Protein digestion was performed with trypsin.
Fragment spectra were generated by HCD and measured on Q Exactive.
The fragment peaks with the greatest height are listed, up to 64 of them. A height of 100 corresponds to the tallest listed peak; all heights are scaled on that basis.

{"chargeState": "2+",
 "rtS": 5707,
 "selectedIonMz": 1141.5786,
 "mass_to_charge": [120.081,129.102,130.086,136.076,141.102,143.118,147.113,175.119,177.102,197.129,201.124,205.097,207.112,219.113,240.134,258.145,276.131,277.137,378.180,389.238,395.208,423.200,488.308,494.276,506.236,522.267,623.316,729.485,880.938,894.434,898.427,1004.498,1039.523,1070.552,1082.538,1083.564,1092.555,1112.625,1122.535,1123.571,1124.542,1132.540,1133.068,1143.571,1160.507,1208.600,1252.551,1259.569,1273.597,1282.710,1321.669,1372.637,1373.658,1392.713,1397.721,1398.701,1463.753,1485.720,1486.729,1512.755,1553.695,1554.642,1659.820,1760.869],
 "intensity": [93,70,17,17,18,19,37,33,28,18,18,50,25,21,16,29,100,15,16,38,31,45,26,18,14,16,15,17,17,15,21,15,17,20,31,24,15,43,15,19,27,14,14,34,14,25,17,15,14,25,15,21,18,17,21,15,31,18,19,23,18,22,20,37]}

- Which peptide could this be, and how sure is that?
  GFAFVTFDDHDSVDKIVIQ(+0.98)K
How sure: probable, 95%
Could also be: -

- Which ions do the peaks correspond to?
  147.11 y1
389.24 y3
488.31 y4
729.49 y6
1282.71 y11
1397.72 y12
1512.76 y13
1659.82 y14
1760.87 y15
880.94 y15^2
1039.52 y18^2
205.10 b2
276.13 b3
423.20 b4
522.27 b5
623.32 b6
129.10 y1-H2O
130.09 y1-NH3
258.15 y2-H2O
177.10 a2
395.21 a4
494.28 a5
1133.07 prec-NH3^2
201.12 int. VT
219.11 int. FA
120.08 F immonium

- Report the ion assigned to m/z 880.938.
  What appears at m/z 880.938 is y15^2, namely the last 15 residues (TFDDHDSVDKIVIQK), charge 2+.